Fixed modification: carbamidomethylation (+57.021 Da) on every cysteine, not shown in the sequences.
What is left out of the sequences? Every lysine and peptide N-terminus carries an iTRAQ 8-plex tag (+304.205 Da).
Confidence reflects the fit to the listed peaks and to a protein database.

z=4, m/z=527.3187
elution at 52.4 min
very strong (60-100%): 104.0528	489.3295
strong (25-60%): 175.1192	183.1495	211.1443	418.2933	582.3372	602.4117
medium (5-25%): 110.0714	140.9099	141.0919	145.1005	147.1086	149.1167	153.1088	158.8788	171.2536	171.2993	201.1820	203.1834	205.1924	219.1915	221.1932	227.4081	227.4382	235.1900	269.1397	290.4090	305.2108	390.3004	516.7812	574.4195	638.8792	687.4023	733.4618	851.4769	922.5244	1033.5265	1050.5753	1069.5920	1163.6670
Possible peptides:
1) IALMPLLQAEKDR (prob. 99%)
Backbone bonds with an ion: 10 of 12
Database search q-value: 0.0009
Explained peaks: 104.05 [Imm-M]; 175.12 [y1]; 183.15 [int(PL-CO)]; 211.14 [int(PL)]; 305.21 [intact tag]; 390.30 [a1]; 418.29 [b1]; 489.33 [b2]; 516.78 [y6-H2O++]; 574.42 [a3]; 582.34 [y7++]; 602.41 [b3]; 638.88 [y8++]; 687.40 [y9++]; 733.46 [b4]; 851.48 [y4]; 922.52 [y5]; 1050.58 [y6]; 1163.67 [y7]

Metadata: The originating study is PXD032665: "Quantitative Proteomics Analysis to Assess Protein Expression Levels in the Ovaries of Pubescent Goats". The sample analysed here came from Capra hircus. Sample conditions: strain: Anhui white goat; material: ovary; itraq mix: prepubertal and pubertal ovaries. The proteins underwent trypsin digestion. Acquisition was done on Q Exactive HF.